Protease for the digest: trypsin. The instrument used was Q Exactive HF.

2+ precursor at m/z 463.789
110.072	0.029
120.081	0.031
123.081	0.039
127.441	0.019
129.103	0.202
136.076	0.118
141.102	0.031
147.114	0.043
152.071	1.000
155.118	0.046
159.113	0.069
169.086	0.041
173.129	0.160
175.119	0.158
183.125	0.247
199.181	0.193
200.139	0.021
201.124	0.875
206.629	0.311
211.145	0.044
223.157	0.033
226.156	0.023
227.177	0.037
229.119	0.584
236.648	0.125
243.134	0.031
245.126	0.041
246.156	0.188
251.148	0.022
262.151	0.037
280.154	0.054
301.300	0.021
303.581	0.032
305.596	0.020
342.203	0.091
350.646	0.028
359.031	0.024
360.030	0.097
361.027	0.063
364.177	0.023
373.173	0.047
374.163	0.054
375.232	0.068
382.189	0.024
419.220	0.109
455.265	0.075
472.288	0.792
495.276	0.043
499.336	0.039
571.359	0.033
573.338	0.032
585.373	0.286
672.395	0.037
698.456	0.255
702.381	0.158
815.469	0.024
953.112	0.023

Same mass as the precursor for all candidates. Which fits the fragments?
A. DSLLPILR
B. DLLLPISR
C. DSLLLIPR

B, which is DLLLPISR. b and y ions matched in the spectrum: 1 for A, 9 for B and 1 for C.

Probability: 0.99
Ions assigned: y1 = 175.119, y2 = 262.151, y3 = 375.232, y4 = 472.288, y4++ = 236.648, y5 = 585.373, y6 = 698.456, b2 = 229.119, b3 = 342.203, y2-NH3 = 245.126, a2 = 201.124, int(LL-CO) = 199.181, int(LP) = 211.145, int(LL) = 227.177